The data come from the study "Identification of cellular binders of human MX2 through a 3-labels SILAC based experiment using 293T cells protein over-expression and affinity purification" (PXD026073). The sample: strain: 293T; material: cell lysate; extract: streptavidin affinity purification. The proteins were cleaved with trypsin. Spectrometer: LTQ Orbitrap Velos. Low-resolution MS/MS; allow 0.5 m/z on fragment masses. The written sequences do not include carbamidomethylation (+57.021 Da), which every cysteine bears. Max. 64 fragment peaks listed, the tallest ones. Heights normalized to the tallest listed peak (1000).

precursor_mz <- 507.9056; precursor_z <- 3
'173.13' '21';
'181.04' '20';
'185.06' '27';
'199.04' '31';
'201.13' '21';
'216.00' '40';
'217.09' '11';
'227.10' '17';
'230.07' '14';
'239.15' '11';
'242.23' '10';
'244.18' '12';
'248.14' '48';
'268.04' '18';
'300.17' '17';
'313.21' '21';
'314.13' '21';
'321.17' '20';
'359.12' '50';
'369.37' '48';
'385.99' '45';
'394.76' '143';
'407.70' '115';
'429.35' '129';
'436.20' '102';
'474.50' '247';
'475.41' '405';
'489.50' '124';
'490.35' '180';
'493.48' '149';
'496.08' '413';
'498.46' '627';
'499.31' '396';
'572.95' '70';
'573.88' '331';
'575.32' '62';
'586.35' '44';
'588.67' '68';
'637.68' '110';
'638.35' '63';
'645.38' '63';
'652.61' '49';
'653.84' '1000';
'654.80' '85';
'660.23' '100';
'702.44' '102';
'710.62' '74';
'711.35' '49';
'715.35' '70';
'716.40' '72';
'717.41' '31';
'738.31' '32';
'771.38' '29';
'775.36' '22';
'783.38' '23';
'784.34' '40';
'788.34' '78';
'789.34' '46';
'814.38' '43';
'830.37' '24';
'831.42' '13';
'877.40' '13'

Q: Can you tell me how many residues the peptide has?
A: Peptide length = 12 residues.

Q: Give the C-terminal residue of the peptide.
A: R (arginine).

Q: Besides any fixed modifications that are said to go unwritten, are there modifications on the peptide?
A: Yes. Mods: a SILAC label on K11 and a heavy SILAC label on R12.

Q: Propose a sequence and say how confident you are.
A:
* TNCCESSEQIK[Label:2H(4)]R[Label:13C(6)]: secure, 99%

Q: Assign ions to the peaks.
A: 199.04: b2-NH3, 216.00: b2, 313.21: y2, 359.12: b3-NH3, 385.99: y6++, 429.35: y7++, 436.20: y10+++, 474.50: y11+++, 573.88: y9++, 653.84: y10++